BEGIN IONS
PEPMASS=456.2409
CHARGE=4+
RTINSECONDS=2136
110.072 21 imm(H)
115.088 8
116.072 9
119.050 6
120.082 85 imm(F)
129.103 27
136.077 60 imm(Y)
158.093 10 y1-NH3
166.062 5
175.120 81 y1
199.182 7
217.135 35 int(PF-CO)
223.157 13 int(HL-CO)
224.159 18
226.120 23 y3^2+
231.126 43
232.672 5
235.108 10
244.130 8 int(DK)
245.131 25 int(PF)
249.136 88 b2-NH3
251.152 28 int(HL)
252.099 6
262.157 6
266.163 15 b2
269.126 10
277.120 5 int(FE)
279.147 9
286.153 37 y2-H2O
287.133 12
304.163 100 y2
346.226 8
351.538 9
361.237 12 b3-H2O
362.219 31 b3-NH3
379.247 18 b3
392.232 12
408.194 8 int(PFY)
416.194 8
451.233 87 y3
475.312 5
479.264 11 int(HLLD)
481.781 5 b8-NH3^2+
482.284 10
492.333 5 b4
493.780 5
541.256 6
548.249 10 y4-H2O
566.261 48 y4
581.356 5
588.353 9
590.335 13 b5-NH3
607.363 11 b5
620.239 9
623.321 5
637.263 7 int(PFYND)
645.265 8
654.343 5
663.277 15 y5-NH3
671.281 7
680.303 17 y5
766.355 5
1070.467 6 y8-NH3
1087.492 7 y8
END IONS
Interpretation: KHLLDKPFYNDFER (prob. 99%)
Formula: C85H124N22O23; Calculated monoisotopic mass: 1820.9210 Da; Share of listed intensity explained: 76%; Organism: Homo sapiens

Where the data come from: Sample: Homo sapiens. Which fragmentation method? HCD.